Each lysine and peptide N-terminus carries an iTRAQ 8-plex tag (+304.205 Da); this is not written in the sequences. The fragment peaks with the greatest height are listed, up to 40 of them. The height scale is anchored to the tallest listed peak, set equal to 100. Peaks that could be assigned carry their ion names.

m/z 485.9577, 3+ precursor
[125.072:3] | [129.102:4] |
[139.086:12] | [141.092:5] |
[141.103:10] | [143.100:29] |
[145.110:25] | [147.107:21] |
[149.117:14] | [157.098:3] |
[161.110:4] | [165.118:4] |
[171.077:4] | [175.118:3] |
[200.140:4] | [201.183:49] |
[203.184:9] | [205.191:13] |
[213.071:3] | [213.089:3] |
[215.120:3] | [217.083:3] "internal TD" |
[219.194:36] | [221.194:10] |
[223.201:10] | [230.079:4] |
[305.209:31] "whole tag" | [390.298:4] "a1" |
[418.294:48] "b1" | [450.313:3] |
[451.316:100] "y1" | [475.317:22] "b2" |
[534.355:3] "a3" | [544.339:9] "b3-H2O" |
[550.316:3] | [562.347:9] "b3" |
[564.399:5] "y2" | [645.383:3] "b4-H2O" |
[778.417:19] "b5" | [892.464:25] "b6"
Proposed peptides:
- IGSTDNIK, near certain
Chemical formula: C49[13C]14H110N16[15N]2O20; Explained intensity: 49%; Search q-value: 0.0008

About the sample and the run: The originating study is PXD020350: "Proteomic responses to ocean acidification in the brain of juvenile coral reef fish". This one is from Acanthochromis polyacanthus. Sample conditions: material: whole brain; time: juvenile, 5 weeks old; extract: protein, tryptic peptides, SCX fractionated; mixed channels: control and elevated CO2 (short-term, long-term, inter-generational) for sensitive and tolerant parental phenotypes. The peptides result from digestion with trypsin. Source instrument: Q Exactive HF.